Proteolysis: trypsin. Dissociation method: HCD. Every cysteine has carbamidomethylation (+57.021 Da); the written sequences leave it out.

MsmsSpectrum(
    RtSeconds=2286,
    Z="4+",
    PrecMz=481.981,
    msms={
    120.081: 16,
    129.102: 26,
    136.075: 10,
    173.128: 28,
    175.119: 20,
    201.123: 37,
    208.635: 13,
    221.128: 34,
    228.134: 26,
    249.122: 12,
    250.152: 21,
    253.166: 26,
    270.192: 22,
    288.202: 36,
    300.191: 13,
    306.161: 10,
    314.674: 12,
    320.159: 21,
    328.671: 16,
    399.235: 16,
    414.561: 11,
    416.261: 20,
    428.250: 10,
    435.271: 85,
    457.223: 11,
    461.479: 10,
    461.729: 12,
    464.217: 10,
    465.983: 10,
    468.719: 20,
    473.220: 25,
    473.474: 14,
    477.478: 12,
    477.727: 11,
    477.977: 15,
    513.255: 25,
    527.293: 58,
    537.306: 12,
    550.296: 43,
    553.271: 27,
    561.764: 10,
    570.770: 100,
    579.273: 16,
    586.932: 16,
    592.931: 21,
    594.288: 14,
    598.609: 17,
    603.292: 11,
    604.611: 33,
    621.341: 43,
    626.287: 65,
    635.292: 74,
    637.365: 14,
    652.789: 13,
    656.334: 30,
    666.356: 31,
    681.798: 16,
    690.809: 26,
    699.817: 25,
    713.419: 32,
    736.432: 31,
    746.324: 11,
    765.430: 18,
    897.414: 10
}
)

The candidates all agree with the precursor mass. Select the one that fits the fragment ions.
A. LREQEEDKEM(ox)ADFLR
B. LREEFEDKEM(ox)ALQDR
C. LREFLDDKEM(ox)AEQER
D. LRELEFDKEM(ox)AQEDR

A, LREQEEDKEM(ox)ADFLR. Per candidate, the matched b and y ions number 18 for A, 4 for B, 4 for C and 4 for D.

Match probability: 99%
Fragment matches:
| m/z | ion |
|---|---|
| 175.12 | y1 |
| 288.20 | y2 |
| 435.27 | y3 |
| 550.30 | y4 |
| 621.34 | y5 |
| 897.41 | y7 |
| 513.26 | y8^2+ |
| 570.77 | y9^2+ |
| 635.29 | y10^2+ |
| 699.82 | y11^2+ |
| 604.61 | y14^3+ |
| 270.19 | b2 |
| 399.24 | b3 |
| 527.29 | b4 |
| 656.33 | b5 |
| 328.67 | b5^2+ |
| 579.27 | b9^2+ |
| 652.79 | b10^2+ |
| 561.76 | y9-H2O^2+ |
| 603.29 | y10-CH4SO^2+ |
| 626.29 | y10-H2O^2+ |
| 690.81 | y11-H2O^2+ |
| 253.17 | b2-NH3 |
| 320.16 | b5-NH3^2+ |
| 465.98 | precursor-CH4SO^4+ |
| 477.48 | precursor-H2O^4+ |
| 477.73 | precursor-NH3^4+ |
| 120.08 | F immonium |
| 477.98 | precursor-NH3^4+ isotope |